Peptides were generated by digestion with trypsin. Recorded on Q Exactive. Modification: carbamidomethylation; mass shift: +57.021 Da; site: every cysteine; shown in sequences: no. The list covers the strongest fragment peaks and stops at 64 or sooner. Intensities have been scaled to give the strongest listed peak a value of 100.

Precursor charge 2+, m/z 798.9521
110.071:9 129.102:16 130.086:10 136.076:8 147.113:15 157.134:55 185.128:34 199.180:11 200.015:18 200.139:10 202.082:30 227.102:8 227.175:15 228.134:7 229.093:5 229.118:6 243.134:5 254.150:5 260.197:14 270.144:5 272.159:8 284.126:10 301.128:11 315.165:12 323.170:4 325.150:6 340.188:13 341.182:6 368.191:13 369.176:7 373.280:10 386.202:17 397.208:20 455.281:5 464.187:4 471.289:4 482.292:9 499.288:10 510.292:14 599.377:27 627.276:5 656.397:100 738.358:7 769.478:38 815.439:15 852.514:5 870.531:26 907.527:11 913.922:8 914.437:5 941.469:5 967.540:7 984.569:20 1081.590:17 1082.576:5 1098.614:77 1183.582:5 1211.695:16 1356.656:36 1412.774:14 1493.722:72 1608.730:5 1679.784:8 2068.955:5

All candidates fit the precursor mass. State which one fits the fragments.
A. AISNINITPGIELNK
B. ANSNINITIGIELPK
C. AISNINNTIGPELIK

Answer: C (AISNINNTIGPELIK).

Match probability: 99%
Marked peaks:
y1-H2O	129.102
y1-NH3	130.086
y1	147.113
a2	157.134
b2	185.128
internal LI-CO	199.180
internal NI-CO	200.139
internal SN	202.082
internal PE	227.102
internal LI	227.175
internal NI	228.134
internal NN	229.093
internal EL	243.134
b3-H2O	254.150
y2	260.197
b3	272.159
internal GPE	284.126
internal ISN	315.165
internal PEL	340.188
b4-H2O	368.191
b4-NH3	369.176
y3	373.280
b4	386.202
internal IGPE	397.208
a5	471.289
b5	499.288
y5	599.377
y6	656.397
y7	769.478
y8-H2O	852.514
y8	870.531
y9-NH3	967.540
y9	984.569
y10-NH3	1081.590
y10	1098.614
y11	1211.695
y13	1412.774